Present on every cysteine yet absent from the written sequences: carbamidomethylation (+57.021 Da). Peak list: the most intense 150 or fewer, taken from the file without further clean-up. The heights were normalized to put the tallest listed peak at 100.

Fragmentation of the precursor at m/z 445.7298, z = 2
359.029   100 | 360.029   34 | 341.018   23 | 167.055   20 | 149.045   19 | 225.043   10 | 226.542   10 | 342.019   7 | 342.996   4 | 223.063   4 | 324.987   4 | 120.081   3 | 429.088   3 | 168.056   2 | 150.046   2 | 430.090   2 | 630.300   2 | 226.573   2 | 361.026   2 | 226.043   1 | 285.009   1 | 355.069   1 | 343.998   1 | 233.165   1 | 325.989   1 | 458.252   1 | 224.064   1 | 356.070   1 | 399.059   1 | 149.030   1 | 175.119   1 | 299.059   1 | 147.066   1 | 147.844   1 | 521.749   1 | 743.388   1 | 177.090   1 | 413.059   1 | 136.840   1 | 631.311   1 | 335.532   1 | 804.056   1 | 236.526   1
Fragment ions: y1 175.12 | y3 458.25 | y5 630.30 | y6 743.39 | a2 233.17 | immonium F 120.08
Rank 1: FLGDWPR (prob. 0.60)
Observed mass: 889.445 Da

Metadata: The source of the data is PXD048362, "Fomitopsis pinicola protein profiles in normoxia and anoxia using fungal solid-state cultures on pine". The sample material stems from Fomitopsis pinicola. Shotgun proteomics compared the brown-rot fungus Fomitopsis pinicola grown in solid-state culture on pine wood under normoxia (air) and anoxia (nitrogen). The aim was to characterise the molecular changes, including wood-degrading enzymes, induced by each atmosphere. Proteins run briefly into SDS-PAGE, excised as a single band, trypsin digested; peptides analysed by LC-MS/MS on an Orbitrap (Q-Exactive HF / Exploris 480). The proteins were cleaved with trypsin. Analysis was carried out on Orbitrap Exploris 480.